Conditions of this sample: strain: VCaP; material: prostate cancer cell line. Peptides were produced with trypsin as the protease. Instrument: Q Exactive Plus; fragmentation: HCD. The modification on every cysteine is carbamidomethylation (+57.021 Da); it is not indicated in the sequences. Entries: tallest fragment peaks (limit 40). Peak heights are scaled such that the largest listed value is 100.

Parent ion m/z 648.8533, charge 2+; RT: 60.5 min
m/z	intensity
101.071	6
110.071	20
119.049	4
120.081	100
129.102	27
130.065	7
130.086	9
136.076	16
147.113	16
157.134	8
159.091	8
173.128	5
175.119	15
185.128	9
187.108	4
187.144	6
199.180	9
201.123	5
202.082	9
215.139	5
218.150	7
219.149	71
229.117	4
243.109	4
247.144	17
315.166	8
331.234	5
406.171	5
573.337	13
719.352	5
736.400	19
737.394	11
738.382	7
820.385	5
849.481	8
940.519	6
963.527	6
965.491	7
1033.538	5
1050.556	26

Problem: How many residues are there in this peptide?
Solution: Residue count: 11.

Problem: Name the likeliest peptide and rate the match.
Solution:
- FVSNLYNQLAK (firm, 99%)

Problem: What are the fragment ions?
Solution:
ion	m/z
Q immonium	101.071
F immonium	120.081
y1-18	129.102
y1-17	130.086
Y immonium	136.076
y1	147.113
internal-LA-28	157.134
internal-LA	185.128
internal-VS	187.108
y2-17	201.123
internal-SN	202.082
y2	218.150
a2	219.149
internal-NQ	243.109
b2	247.144
internal-SNL	315.166
y3	331.234
internal-YNQ	406.171
y5	573.337
y6	736.400
y7	849.481
y8	963.527
y9-17	1033.538
y9	1050.556

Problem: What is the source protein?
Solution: Rho GTPase-activating protein 35 (ARHGAP35, Q9NRY4), residues 180 to 190.

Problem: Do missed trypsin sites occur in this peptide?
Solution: No site was missed.